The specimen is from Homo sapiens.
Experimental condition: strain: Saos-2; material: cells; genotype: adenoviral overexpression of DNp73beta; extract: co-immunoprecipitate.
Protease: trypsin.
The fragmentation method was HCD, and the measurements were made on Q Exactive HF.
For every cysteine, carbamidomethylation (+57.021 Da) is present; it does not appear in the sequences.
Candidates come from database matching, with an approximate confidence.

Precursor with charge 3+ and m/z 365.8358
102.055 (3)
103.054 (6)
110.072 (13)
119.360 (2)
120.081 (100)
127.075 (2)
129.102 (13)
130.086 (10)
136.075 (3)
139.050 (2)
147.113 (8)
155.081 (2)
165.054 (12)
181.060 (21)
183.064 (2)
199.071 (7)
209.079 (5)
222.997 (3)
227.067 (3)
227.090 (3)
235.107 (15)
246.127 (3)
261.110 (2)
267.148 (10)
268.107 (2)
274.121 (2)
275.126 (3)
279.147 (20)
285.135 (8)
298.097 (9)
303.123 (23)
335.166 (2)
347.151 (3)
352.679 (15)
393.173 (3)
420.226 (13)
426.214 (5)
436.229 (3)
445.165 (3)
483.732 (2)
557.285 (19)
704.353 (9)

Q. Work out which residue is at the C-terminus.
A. That is lysine (K).

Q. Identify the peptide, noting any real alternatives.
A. EDFFHCLK (prob. 99%)

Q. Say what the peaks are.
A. 102.055 -> a1 | 110.072 -> Imm-H | 120.081 -> Imm-F | 129.102 -> y1-H2O | 130.086 -> y1-NH3 | 147.113 -> y1 | 227.067 -> b2-H2O | 246.127 -> internal-CL-CO | 274.121 -> internal-CL | 279.147 -> y4++ | 285.135 -> internal-FH | 298.097 -> internal-HC | 352.679 -> y5++ | 420.226 -> y3 | 426.214 -> y6++ | 445.165 -> internal-FHC | 483.732 -> y7++ | 557.285 -> y4 | 704.353 -> y5

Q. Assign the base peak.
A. The identity of the m/z 120.081 peak is Imm-F: the immonium ion of phenylalanine.